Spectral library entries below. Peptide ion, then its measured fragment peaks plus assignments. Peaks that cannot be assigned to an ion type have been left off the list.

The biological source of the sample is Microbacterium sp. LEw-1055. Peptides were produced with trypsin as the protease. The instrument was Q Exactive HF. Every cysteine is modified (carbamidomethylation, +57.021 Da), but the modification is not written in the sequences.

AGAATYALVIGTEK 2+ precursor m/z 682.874
101.072; 11 a2 / 129.066; 60 b2 / 136.075; 11 imm(Y) / 155.082; 72 int AT-H2O /
173.092; 15 int AT / 200.103; 100 b3 / 354.179; 12 b5-H2O / 434.225; 55 y4 /
547.308; 37 y5 / 646.377; 18 y6 / 759.452; 34 y7 / 830.496; 36 y8 /
993.557; 17 y9
Match confidence: high

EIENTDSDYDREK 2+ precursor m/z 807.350
129.103; 4 y1-H2O / 147.112; 4 y1 / 215.139; 100 a2 / 216.097; 11 int NT /
225.123; 23 b2-H2O / 226.082; 12 int EN-H2O / 243.134; 18 b2 / 244.093; 11 int EN /
354.165; 4 b3-H2O / 432.256; 26 y3 / 710.349; 25 y5 / 825.375; 5 y6 /
912.408; 23 y7 / 1027.440; 18 y8 / 1128.482; 13 y9 / 1225.489; 6 y10-NH3 /
1242.514; 15 y10 / 1354.560; 5 y11-NH3
Match confidence: high

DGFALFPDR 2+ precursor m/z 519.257
86.097; 26 imm(L/I) / 88.040; 1 a1 / 112.087; 1 imm(R-NH3) / 120.081; 100 imm(F) /
157.135; 1 int AL-CO / 173.056; 4 b2 / 175.119; 23 y1 / 185.128; 1 int AL /
191.118; 2 int FA-CO / 213.087; 2 int PD / 219.113; 1 int FA / 273.119; 1 y2-NH3 /
292.128; 1 a3 / 302.114; 1 b3-H2O / 320.125; 14 b3 / 370.172; 8 y3-NH3 /
387.199; 10 y3 / 391.159; 3 b4 / 517.240; 3 y4-NH3 / 534.269; 13 y4 /
647.352; 10 y5 / 718.388; 10 y6
Match confidence: high